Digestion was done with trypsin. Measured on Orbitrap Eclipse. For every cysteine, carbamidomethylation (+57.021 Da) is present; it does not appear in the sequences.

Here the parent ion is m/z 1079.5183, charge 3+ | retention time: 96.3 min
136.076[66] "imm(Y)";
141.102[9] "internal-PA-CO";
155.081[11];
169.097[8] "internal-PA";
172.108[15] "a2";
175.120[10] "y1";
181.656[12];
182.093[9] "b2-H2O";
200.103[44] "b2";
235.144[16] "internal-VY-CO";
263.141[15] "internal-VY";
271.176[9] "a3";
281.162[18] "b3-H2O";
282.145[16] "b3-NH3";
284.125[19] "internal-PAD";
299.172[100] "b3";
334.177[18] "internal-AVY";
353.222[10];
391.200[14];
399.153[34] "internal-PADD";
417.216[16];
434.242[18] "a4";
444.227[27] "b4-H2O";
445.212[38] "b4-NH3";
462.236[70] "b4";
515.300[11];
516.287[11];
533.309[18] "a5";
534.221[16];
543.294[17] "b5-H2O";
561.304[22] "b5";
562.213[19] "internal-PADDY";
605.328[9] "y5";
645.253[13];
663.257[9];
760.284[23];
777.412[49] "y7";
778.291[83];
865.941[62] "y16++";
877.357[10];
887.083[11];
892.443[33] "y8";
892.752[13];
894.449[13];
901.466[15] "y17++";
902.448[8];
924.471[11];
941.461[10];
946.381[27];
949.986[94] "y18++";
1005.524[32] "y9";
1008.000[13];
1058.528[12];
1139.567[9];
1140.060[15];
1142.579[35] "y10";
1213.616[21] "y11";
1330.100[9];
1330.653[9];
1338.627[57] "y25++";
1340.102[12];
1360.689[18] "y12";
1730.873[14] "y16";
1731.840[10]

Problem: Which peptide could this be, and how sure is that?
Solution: QAVYVPADDYTDPAPATTFAHLDATTELSR [0.99]

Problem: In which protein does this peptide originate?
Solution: ATP synthase subunit beta (atpD, P9WPU5), residues 317 to 346.

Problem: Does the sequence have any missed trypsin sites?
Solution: None.